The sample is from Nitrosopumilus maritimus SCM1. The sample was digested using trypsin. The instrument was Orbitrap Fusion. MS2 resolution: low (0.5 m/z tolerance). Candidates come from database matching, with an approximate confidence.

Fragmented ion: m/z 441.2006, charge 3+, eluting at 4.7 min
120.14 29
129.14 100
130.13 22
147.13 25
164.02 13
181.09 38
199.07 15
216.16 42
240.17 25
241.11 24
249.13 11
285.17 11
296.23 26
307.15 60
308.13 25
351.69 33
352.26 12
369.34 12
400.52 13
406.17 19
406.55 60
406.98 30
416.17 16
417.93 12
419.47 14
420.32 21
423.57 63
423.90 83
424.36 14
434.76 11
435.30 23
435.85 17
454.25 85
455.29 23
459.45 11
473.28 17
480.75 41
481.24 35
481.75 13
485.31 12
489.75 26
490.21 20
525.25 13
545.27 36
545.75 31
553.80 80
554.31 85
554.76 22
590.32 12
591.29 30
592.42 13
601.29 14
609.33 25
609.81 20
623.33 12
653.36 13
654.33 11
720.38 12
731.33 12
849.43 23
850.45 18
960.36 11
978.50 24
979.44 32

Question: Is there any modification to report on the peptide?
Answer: Yes, it has carbamidomethylation on C9.

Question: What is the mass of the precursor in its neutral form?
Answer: Using (m/z − 1.00728) × 3, the mass is 1320.580 Da.

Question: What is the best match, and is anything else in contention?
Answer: SQKEEEHFC[+57.0215]K (prob. 99%)

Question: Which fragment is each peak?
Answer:
* 147.13 = y1
* 307.15 = y2
* 454.25 = y3
* 591.29 = y4
* 296.23 = y4++
* 720.38 = y5
* 849.43 = y6
* 978.50 = y7
* 489.75 = y7++
* 553.80 = y8++
* 216.16 = b2
* 473.28 = b4
* 731.33 = b6
* 434.76 = b7++
* 129.14 = y1-H2O
* 199.07 = b2-NH3
* 120.14 = immonium F
* 592.42 = y4 13C

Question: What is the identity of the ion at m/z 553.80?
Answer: The peak at m/z 553.80 is y8++: the last 8 residues (KEEEHFCK), charge 2+.

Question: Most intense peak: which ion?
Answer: Ion: y1-H2O. m/z: 129.14. Corresponds to the last residue (K), charge 1+ after loss of water.